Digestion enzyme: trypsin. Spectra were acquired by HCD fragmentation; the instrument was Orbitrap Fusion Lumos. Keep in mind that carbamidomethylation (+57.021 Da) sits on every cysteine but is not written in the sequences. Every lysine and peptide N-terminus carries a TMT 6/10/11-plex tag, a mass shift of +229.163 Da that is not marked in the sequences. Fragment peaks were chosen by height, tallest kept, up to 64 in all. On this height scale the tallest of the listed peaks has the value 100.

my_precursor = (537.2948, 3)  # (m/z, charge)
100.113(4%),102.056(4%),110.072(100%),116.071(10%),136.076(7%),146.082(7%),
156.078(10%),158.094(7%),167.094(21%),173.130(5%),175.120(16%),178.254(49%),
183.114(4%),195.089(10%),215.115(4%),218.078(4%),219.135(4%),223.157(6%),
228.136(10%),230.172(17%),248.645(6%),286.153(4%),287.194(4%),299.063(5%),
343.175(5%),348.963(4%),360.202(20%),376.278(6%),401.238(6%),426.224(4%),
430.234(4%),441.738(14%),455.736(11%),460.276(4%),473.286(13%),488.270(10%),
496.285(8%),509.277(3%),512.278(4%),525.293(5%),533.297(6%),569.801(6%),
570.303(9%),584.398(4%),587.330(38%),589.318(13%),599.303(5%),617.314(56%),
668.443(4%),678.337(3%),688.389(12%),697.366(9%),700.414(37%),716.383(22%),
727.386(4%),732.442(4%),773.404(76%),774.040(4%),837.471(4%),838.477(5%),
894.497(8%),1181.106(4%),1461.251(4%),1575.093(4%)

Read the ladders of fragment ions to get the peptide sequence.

Precursor m/z = 537.2948, charge = 3+, neutral mass = 1608.863 Da.

y series, C-terminal end first, starting from the mass of water plus a proton (19.018):
y1 175.120: +156.102 = R
y? 360.202: +185.082 = maybe A + N, or G + Q; order not shown
y? 473.286: +113.084 = L/I
y? 587.330: +114.044 = N
y? 700.414: +113.084 = L/I
y? 837.471: +137.057 = H
y? 894.497: +57.026 = G
Whole peptide (MH+) minus the last y ion: 715.37 = residues not identified by this step

For the b series, read from the N-terminus and start from a proton (1.007):
b1 287.194: +286.187 = G with the terminal +229.16
b2 401.238: +114.044 = N
b3 488.270: +87.032 = S
b4 617.314: +129.044 = E
b5 716.383: +99.069 = V
b6 773.404: +57.021 = G

So far the sequence reads GNSEVGHLNL[185.082]R, with masses in place of the unread parts. Each L may be isoleucine.

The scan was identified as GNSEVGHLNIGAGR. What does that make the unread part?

- GAG: calculated 185.080, observed 185.082
Whole peptide: calculated 1608.854 Da, measured 1608.863.

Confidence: very strong, 99%
Peak labels: 175.120 is y(1), 360.202 is y(4), 473.286 is y(5), 587.330 is y(6), 700.414 is y(7), 837.471 is y(8), 894.497 is y(9), 287.194 is b(1), 401.238 is b(2), 488.270 is b(3), 617.314 is b(4), 716.383 is b(5), 773.404 is b(6), 455.736 is b(7)²⁺, 512.278 is b(8)²⁺, 158.094 is y(1)-NH3, 215.115 is y(2)-NH3, 286.153 is y(3)-NH3, 343.175 is y(4)-NH3, 570.303 is y(6)-NH3, 599.303 is b(4)-H2O, 460.276 is a(3), 589.318 is a(4), 688.389 is a(5), 167.094 is GH-CO internal, 195.089 is GH internal, 228.136 is LN internal, 102.056 is Imm-E, 110.072 is Imm-H, 230.172 is tag ion